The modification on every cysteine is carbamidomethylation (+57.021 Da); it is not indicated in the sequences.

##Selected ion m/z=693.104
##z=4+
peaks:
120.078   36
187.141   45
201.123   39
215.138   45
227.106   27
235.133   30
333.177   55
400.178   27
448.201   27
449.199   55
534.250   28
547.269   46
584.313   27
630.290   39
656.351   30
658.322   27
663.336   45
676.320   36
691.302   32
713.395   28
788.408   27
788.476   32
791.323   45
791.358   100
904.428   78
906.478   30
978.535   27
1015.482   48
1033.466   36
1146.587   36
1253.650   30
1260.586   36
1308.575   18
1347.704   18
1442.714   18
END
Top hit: TIAVYDLGGGTFDISIIEIDEVDGEK
Confidence in the match: probable
Modified residues: none | Share of listed intensity explained: 40% | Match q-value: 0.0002 | Protein match: Chaperone protein DnaK (dnaK, P0A6Z0) | Location: 189-214 | Species: Escherichia coli | Residues the ladder does not order: T1-I2, A3-D6, L7-I17, I19-D20, G24-K26
Fragment ions:
904.428,y(8)
333.177,y(3)
449.199,int AVYD
547.269,y(5)
187.141,a(2)
215.138,b(2)
663.336,b(6)
120.078,imm F
676.320,y(6)
1033.466,y(9)
448.201,y(4)
1442.714,y(13)-NH3

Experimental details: Organism: Escherichia coli. The protease used was trypsin. The spectra were recorded on TripleTOF 5600.